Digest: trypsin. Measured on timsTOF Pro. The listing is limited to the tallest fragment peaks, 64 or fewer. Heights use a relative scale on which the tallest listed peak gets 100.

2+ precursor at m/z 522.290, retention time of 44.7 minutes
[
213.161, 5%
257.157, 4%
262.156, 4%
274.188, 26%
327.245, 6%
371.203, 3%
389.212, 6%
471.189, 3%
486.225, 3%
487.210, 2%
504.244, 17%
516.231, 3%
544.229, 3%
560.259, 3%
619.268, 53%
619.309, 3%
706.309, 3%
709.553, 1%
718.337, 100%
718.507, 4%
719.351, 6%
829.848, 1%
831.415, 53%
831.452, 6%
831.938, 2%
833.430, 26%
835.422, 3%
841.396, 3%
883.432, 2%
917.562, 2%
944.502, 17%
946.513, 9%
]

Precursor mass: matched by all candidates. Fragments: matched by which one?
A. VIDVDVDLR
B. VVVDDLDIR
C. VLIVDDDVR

C (VLIVDDDVR). Number of matched b and y ions: 3 for A, 1 for B and 8 for C.

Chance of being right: 99%
Assigned peaks: 213.161 b2, 257.157 y2-NH3, 274.188 y2, 371.203 y3-H2O, 389.212 y3, 486.225 y4-H2O, 487.210 y4-NH3, 504.244 y4, 619.268 y5, 718.337 y6, 831.415 y7, 944.502 y8